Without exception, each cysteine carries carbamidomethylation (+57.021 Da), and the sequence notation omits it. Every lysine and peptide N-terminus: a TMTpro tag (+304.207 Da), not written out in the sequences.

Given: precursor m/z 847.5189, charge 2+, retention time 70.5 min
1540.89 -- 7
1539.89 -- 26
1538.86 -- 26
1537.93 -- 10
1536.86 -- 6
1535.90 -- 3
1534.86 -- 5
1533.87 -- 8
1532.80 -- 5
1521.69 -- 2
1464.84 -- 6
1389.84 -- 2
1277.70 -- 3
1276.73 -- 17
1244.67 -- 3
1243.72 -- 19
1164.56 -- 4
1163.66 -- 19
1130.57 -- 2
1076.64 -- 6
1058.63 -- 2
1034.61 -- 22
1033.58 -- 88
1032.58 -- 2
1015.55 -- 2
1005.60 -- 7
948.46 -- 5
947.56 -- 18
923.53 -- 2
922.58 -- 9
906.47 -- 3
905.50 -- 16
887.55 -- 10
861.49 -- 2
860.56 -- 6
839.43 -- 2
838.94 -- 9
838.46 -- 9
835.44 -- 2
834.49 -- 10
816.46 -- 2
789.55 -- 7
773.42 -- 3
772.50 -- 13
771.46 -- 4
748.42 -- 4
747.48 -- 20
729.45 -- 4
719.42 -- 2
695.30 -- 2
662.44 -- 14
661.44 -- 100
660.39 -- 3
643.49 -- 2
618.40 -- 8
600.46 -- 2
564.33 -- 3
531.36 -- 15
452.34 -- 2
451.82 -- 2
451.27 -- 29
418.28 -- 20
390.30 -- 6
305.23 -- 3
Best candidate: LLSESAQPLK
Estimated confidence: almost certain
Formula: C64[13C]14H134N14[15N]4O22; Calculated mass: 1693.0271 Da; Intensity explained: 79%; Bond coverage: 9 of 9; Protein: Thioredoxin-related transmembrane protein 1 (TMX1, Q9H3N1); Residues: 224-233; Measured neutral mass: 1693.023 Da
Matched peaks: 451.27: y(1)+, 564.33: y(2)+, 661.44: y(3)+, 789.55: y(4)+, 860.56: y(5)+, 947.56: y(6)+, 1076.64: y(7)+, 1163.66: y(8)+, 1276.73: y(9)+, 418.28: b(1)+, 531.36: b(2)+, 618.40: b(3)+, 747.48: b(4)+, 834.49: b(5)+, 905.50: b(6)+, 1033.58: b(7)+, 1130.57: b(8)+, 1243.72: b(9)+, 643.49: y(3)-H2O+, 771.46: y(4)-H2O+, 772.50: y(4)-NH3+, 1058.63: y(7)-H2O+, 600.46: b(3)-H2O+, 729.45: b(4)-H2O+, 816.46: b(5)-H2O+, 887.55: b(6)-H2O+, 1015.55: b(7)-H2O+, 390.30: a(1)+, 1005.60: a(7)+, 838.46: p-H2O++, 662.44: y(3)+ iso1, 748.42: b(4)+ iso1, 773.42: y(4)-NH3+ iso1, 835.44: b(5)+ iso1, 861.49: y(5)+ iso1, 906.47: b(6)+ iso1, 948.46: y(6)+ iso1, 1034.61: b(7)+ iso1, 1164.56: y(8)+ iso1, 1244.67: b(9)+ iso1, 1277.70: y(9)+ iso1

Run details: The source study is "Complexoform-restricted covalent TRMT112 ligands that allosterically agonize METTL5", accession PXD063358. The biological material was derived from Homo sapiens. Sample details: strain: Ramos; material: cells; extract: streptavidin enrichment of probe-labelled proteins (protein-directed ABPP); method: TMT multiplex, MS3, Orbitrap; multiplexed conditions: DMSO or competitors FWG-1A, FWG-1B, FWG-2A, FWG-2B (50 µM, 3 h) followed by alkyne probes FWG-3A, FWG-3B, FWG-4A, FWG-4B (10 µM, 1 h); fraction: 08. Proteins were digested with trypsin. Fragmented using CID. Low-resolution MS/MS; allow 0.5 m/z on fragment masses.